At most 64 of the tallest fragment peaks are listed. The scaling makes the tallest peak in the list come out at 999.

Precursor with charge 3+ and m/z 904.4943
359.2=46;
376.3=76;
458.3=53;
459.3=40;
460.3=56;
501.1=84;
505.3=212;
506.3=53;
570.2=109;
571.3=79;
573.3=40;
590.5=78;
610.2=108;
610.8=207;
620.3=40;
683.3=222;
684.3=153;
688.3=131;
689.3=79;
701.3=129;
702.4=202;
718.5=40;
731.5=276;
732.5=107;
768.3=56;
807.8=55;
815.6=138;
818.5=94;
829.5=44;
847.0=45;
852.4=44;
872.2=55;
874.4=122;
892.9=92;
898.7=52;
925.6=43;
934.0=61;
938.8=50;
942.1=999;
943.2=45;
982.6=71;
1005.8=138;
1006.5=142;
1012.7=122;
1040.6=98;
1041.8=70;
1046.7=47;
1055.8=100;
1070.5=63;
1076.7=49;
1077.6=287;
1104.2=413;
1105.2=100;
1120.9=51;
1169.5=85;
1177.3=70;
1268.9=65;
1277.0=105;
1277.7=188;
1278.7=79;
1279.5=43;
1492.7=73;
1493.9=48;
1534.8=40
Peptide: [+229.1629]-ELTDFLQAETDK[+229.1629]LEDEK[+229.1629]
Confidence: high
Mass error: +3.3 ppm
Matched intensity: 28%
Cleavages seen: 11 of 16
From protein: Fos-related antigen 1 (FOSL1, P15407)
Position in protein: 128-144
Order taken from the database: F5-Q7, A8-E9, T10-D11, L13-E14
What each peak is:
b15²⁺	1104.2
y4-H2O	731.5
y2	505.3
b4	688.3
y13²⁺	1012.7
y4-H2O isotope	732.5
y10²⁺	818.5
y1	376.3
b11	1492.7
y16²⁺	1177.3
y2 isotope	506.3
parent-H2O³⁺	898.7
y15²⁺	1120.9
b7	1076.7
b11 isotope	1493.9
b14²⁺	1046.7
b12²⁺	925.6
b3	573.3
y3	620.3
y8²⁺	718.5

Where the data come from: Source organism: Homo sapiens. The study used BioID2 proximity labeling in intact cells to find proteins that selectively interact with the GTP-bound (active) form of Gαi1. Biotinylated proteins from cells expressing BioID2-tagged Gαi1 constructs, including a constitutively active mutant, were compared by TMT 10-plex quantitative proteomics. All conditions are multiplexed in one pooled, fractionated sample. Proteins were digested with trypsin. Note that the data were acquired on Orbitrap Fusion with CID fragmentation. MS2 resolution: low (0.5 m/z tolerance).